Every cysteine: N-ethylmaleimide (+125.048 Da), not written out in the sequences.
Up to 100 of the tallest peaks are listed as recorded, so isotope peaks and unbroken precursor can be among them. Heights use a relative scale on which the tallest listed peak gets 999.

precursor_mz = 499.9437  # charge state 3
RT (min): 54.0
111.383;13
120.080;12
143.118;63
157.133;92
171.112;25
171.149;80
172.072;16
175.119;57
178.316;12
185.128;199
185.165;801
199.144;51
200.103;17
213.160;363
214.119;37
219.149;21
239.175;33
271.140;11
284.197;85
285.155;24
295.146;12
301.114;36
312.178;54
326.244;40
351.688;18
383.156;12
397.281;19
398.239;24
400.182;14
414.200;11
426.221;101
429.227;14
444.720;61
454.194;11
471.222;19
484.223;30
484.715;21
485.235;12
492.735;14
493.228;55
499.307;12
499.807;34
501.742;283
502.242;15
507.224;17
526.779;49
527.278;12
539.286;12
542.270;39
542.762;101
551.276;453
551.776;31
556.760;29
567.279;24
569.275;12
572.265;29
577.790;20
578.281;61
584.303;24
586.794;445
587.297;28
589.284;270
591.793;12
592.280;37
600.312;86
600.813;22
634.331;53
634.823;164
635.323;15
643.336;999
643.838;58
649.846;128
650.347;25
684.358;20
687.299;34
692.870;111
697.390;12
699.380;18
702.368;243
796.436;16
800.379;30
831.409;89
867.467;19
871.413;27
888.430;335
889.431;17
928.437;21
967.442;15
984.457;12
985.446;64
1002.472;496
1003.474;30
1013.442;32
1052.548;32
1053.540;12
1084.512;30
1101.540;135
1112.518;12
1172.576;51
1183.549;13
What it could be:
- LVLAVNGEIYNHR (confidence 0.99)
Molecular formula: C67H108N20O19; Monoisotopic mass: 1496.8100 Da; Error: -0.5 ppm; Intensity explained: 86%; Measured neutral mass: 1496.809 Da
Fragment matches: 175.12 -> y1; 312.18 -> y2; 426.22 -> y3; 589.28 -> y4; 295.15 -> y4^2+; 702.37 -> y5; 351.69 -> y5^2+; 831.41 -> y6; 888.43 -> y7; 444.72 -> y7^2+; 1002.47 -> y8; 501.74 -> y8^2+; 1101.54 -> y9; 551.28 -> y9^2+; 1172.58 -> y10; 586.79 -> y10^2+; 643.34 -> y11^2+; 429.23 -> y11^3+; 692.87 -> y12^2+; 213.16 -> b2; 326.24 -> b3; 397.28 -> b4; 871.41 -> y7-NH3; 984.46 -> y8-H2O; 985.45 -> y8-NH3; 492.74 -> y8-H2O^2+; 493.23 -> y8-NH3^2+; 1084.51 -> y9-NH3; 542.27 -> y9-H2O^2+; 542.76 -> y9-NH3^2+; 577.79 -> y10-H2O^2+; 578.28 -> y10-NH3^2+; 634.33 -> y11-H2O^2+; 634.82 -> y11-NH3^2+; 684.36 -> y12-NH3^2+; 185.17 -> a2; 143.12 -> int. AV-CO; 157.13 -> int. LA-CO; 171.11 -> int. AV; 172.07 -> int. NG; 185.13 -> int. LA; 214.12 -> int. VN; 271.14 -> int. VNG; 284.20 -> int. VLA; 285.16 -> int. AVN; 301.11 -> int. NGE; 398.24 -> int. LAVN; 400.18 -> int. VNGE; 414.20 -> int. NGEI; 502.24 -> y8^2+ M+1; 551.78 -> y9^2+ M+1; 587.30 -> y10^2+ M+1; 635.32 -> y11-NH3^2+ M+1; 643.84 -> y11^2+ M+1; 889.43 -> y7 M+1; 1003.47 -> y8 M+1
Probably co-isolated: AGALDYFDK (2+, m/z 500.24): 200.10 -> b3; 687.30 -> y5; 800.38 -> y6; 928.44 -> y8

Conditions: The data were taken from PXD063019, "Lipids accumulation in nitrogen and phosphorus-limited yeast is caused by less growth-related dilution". The study covers Yarrowia lipolytica and Rhodotorula toruloides. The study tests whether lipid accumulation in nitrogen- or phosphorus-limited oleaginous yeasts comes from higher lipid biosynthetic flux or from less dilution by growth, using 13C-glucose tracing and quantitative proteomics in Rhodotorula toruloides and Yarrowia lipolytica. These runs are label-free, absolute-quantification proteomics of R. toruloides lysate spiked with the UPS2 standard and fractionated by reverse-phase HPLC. Proteins were cut into peptides with trypsin. Frag. method: HCD.